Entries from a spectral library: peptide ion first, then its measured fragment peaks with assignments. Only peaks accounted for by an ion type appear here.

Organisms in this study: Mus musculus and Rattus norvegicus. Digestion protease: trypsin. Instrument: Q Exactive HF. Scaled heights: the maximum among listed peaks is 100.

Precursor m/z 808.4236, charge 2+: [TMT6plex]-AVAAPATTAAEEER
```
MZ=141.101, i=19, assignment=int(AP-CO)
MZ=158.091, i=11, assignment=y1-NH3+
MZ=169.096, i=29, assignment=int(AP)
MZ=171.111, i=5, assignment=int(VA)
MZ=173.091, i=11, assignment=int(AT)
MZ=175.118, i=33, assignment=y1+
MZ=201.086, i=9, assignment=int(AE)
MZ=230.169, i=100, assignment=whole tag
MZ=252.132, i=22, assignment=int(PAT-H2O)
MZ=270.143, i=10, assignment=int(PAT)
MZ=273.211, i=55, assignment=a1+
MZ=301.205, i=80, assignment=b1+
MZ=304.160, i=23, assignment=y2+
MZ=372.279, i=21, assignment=a2+
MZ=400.273, i=70, assignment=b2+
MZ=433.201, i=14, assignment=y3+
MZ=471.310, i=66, assignment=b3+
MZ=514.351, i=6, assignment=a4+
MZ=542.346, i=79, assignment=b4+
MZ=710.438, i=11, assignment=b6+
MZ=799.419, i=5, assignment=prec-H2O++
MZ=1074.502, i=63, assignment=y10+
MZ=1145.537, i=17, assignment=y11+
MZ=1216.572, i=25, assignment=y12+
MZ=1315.646, i=18, assignment=y13+
```
How sure: 99%